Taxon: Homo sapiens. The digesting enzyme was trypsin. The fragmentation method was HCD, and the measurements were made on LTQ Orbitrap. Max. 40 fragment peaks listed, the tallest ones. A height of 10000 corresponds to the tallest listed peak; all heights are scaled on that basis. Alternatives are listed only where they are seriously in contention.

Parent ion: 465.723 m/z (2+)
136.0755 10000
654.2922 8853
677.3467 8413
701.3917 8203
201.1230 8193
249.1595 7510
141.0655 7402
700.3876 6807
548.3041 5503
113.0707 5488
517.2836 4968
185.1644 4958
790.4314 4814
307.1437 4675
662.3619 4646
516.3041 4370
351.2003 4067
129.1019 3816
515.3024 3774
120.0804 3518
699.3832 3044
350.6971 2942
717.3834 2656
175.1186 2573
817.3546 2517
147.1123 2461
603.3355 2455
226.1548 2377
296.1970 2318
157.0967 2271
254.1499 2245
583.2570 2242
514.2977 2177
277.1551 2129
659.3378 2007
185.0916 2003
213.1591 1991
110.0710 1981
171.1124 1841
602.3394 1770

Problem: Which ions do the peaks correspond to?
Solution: 147.1123 y1 | 307.1437 y2 | 583.2570 y4 | 654.2922 y5 | 817.3546 y6 | 277.1551 b2 | 129.1019 y1-H2O | 249.1595 a2 | 120.0804 imm F | 136.0755 imm Y

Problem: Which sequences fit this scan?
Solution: {"LYAFEC(cam)K": "confident"}

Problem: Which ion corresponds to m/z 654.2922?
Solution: m/z 654.2922 corresponds to y5, i.e. the last 5 residues (AFECK), charge 1+.

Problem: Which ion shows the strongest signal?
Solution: The signal at m/z 136.0755 corresponds to imm Y, namely the immonium ion of tyrosine.

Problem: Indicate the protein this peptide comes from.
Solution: AT-rich interactive domain-containing protein 1A (ARID1A, O14497), residues 1100 to 1106.